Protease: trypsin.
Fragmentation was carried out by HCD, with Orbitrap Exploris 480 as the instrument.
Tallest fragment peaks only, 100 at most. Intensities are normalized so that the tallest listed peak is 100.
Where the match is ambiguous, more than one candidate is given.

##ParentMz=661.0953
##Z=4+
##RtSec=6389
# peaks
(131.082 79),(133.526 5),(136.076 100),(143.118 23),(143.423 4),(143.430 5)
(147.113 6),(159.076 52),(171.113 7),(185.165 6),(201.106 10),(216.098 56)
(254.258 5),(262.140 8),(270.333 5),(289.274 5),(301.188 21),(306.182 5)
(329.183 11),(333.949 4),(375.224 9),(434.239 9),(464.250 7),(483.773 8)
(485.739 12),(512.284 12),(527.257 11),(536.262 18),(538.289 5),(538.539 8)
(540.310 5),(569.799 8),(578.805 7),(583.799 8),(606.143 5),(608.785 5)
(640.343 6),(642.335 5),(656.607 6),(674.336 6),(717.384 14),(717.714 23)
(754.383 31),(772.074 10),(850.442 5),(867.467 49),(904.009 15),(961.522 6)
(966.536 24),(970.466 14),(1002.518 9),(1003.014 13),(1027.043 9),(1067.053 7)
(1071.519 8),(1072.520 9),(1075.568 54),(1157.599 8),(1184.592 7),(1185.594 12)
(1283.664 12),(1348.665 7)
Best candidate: SAGLYPMDERLLDTLVLNQHLDK
Match confidence: very strong
Elemental formula: C116H189N31O37S
Mass error: -2.3 ppm
Share of listed intensity explained: 71%
Bond coverage: 16 of 22
Residues the ladder does not order: S1-A2, E9-T14
Fragment ions: 147.113: y1; 262.140: y2; 375.224: y3; 512.284: y4; 640.343: y5; 754.383: y6; 867.467: y7; 434.239: y7^2; 966.536: y8; 483.773: y8^2; 540.310: y9^2; 904.009: y15^2; 961.522: y16^2; 1027.043: y17^2; 1075.568: y18^2; 717.384: y18^3; 159.076: b2; 216.098: b3; 329.183: b4; 850.442: y7-NH3; 1067.053: y18-NH3^2; 608.785: b11-NH3^2; 131.082: a2; 301.188: a4; 143.118: int(GL-CO); 171.113: int(GL); 136.076: imm(Y); 717.714: y18^3+i